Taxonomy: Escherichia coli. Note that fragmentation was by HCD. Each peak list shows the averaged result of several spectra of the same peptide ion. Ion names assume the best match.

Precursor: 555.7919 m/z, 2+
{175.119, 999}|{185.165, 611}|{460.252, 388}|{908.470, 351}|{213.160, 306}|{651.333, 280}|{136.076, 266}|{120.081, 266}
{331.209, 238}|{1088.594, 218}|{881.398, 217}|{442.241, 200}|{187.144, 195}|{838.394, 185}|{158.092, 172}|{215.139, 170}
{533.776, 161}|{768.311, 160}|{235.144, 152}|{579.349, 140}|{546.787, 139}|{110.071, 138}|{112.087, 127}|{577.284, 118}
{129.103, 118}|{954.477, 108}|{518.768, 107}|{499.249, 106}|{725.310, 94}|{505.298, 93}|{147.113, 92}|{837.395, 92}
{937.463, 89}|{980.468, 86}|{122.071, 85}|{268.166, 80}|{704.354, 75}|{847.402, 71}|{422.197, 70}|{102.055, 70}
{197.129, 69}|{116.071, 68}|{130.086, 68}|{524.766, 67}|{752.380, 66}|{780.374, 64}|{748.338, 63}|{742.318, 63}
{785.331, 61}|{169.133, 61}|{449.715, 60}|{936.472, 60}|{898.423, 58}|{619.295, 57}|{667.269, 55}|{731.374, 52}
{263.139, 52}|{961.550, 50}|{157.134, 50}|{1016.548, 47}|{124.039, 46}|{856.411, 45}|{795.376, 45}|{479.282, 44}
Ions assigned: y1 (175.119); y3 (331.209); y4 (460.252); y8 (898.423); y8 2+ (449.715); y9 2+ (499.249); b2 (213.160); b6 (651.333); b7 (780.374); b8 (837.395); b9 (936.472); y1-NH3 (158.092); y4-H2O (442.241); y6-NH3 (667.269); y7-NH3 (768.311); y8-NH3 (881.398); y9-NH3 (980.468); a2 (185.165); a7 (752.380); a9 (908.470); precursor-H2O 2+ (546.787); int. IT-CO (187.144); int. IT-H2O (197.129); int. IT (215.139); Imm-E (102.055); Imm-R-NH3 (112.087)
Best match: LVITSDEGVR + a sodium ion in place of a proton (+21.982 Da) (site open)
Match confidence: 0.99
Protein: Acetyl-coenzyme A synthetase (acs, P27550)
Position in protein: 182-191
Species: Escherichia coli